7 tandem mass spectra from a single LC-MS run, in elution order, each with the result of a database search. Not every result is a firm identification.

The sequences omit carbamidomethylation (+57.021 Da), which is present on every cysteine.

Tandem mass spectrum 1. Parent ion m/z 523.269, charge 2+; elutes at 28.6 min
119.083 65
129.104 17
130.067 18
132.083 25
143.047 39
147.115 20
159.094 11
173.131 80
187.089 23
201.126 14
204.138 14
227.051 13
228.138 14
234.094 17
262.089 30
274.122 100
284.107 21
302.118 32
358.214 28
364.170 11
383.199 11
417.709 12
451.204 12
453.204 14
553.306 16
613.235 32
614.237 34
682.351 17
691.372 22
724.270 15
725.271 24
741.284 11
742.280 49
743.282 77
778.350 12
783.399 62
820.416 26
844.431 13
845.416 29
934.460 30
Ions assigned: no assignments
Match: none found

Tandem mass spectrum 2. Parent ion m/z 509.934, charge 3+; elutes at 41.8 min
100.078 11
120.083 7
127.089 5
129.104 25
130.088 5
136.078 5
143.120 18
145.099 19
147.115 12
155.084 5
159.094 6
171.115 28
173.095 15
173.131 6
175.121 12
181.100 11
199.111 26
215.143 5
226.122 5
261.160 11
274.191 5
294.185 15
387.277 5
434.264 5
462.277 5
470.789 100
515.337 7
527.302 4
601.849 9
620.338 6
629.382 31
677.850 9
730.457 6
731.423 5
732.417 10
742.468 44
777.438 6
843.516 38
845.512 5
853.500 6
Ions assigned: 129.104 is y1-H2O+; 130.088 is y1-NH3+; 145.099 is a2+; 147.115 is y1+; 155.084 is b2-H2O+; 159.094 is W immonium; 173.095 is b2+; 261.160 is y2+; 434.264 is y8++; 527.302 is y9++; 620.338 is y11++; 677.850 is y12++; 730.457 is y7+
Match: ATDGEWHVTGIVNK isolated at M+1 - 0.99

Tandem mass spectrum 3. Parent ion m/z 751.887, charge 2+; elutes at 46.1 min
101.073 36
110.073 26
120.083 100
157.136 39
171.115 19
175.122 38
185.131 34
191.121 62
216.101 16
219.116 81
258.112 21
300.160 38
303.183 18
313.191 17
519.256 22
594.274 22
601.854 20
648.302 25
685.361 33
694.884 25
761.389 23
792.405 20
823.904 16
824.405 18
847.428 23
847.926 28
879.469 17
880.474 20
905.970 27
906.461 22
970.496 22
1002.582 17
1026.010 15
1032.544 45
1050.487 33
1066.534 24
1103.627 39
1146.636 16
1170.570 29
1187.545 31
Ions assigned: 120.083 is F immonium; 191.121 is a2+; 219.116 is b2+; 1170.570 is y10+
Match: FAITEEEYTATVK isolated at M+1 - 0.30

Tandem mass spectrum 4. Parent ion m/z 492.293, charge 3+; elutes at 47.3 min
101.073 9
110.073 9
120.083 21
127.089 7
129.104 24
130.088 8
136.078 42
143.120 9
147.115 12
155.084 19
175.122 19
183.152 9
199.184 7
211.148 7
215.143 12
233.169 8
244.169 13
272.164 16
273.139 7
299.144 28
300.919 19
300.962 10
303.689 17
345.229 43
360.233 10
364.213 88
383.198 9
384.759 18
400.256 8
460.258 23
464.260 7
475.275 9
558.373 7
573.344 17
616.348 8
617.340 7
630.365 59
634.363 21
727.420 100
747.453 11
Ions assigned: 101.073 is Q immonium; 127.089 is internal PG-CO; 136.078 is Y immonium; 155.084 is internal PG; 175.122 is y1+; 183.152 is internal LP-CO; 211.148 is internal LP; 345.229 is y3+; 364.213 is y7++; 383.198 is internal PGLD; 460.258 is y4+; 573.344 is y5+; 616.348 is b5-H2O+; 617.340 is b5-NH3+; 630.365 is y6+; 634.363 is b5+; 727.420 is y7+; 747.453 is b6+
Match: LKQTYLPGLDGIR isolated at M+1 - 0.99

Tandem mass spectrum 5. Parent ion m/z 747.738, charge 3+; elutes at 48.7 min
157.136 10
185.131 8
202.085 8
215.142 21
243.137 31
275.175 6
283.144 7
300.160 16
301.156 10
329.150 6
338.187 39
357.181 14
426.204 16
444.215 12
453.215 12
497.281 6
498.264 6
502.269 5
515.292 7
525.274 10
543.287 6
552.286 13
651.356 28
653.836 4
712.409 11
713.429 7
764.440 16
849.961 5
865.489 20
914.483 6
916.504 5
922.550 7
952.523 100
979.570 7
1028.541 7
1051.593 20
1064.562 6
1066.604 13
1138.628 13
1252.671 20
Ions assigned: 157.136 is a2+; 185.131 is b2+; 275.175 is y2+; 300.160 is b3+; 713.429 is y6+; 849.961 is y15++; 914.483 is y16++; 1028.541 is y18++
Match: IADIEGLETNKVDEPIIDQK isolated at M+1 - 0.90

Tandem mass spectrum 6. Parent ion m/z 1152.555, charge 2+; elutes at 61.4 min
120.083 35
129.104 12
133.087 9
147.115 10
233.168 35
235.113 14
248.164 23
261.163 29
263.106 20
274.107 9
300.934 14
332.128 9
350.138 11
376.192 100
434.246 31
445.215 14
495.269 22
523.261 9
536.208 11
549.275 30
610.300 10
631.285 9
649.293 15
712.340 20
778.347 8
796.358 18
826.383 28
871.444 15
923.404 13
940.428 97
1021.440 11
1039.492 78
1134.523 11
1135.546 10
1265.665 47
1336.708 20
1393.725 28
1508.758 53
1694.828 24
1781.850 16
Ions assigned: 120.083 is F immonium; 129.104 is y1-H2O+; 147.115 is y1+; 233.168 is a2+; 235.113 is internal FS; 248.164 is y2+; 261.163 is b2+; 263.106 is internal FD; 274.107 is internal SGE; 332.128 is internal DFS-H2O; 350.138 is internal DFS; 376.192 is b3+; 434.246 is y3+; 495.269 is a4+; 523.261 is b4+; 549.275 is y4+; 610.300 is b5+; 712.340 is y5+; 778.347 is b7-H2O+; 796.358 is b7+; 826.383 is y6+; 923.404 is y7-NH3+; 940.428 is y7+; 1021.440 is b10-H2O+; 1039.492 is y8+; 1134.523 is b11-H2O+; 1265.665 is y10+; 1336.708 is y11+; 1393.725 is y12+; 1508.758 is y13+; 1694.828 is y15+; 1781.850 is y16+
Match: LFDFSGEN(+0.98)GAILVNNYDWTK - 0.99

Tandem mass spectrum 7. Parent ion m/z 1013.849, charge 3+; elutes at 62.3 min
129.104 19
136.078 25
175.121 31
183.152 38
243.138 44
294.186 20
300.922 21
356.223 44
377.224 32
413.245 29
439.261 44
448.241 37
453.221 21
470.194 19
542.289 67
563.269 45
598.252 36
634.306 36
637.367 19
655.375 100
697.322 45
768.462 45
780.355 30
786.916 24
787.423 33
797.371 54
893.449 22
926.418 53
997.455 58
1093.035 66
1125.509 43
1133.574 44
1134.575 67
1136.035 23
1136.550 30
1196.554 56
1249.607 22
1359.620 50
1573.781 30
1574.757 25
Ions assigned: 136.078 is Y immonium; 175.121 is y1+; 243.138 is b2+; 356.223 is b3+; 413.245 is internal LIDA; 448.241 is y3+; 470.194 is internal PEDQ; 563.269 is y4+; 598.252 is internal PEDQQ; 634.306 is y5+; 637.367 is b6-H2O+; 655.375 is b6+; 697.322 is internal PEDQQV; 768.462 is b7+; 797.371 is y6+; 926.418 is y7+; 997.455 is y8+; 1125.509 is y9+; 1196.554 is y10+; 1359.620 is y11+
Match: LELIDAIPEDQQVTLYAQAEYADLCR isolated at M+2 - 0.80 / LELIDAIPEDQQ(+0.98)VTLYAQAEYADLCR isolated at M+1 - 0.10 / LELIDAIPEDQ(+0.98)QVTLYAQAEYADLCR isolated at M+1 - 0.10
The 1 Da shift has two readings: isotope or deamidation.

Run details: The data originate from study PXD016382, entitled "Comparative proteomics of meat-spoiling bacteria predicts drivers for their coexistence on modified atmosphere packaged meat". Recorded for this sample: material: bacterial cells; medium: meat simulation medium; time: exponential growth phase. The digestion used trypsin. Setup: Q Exactive HF-X, HCD.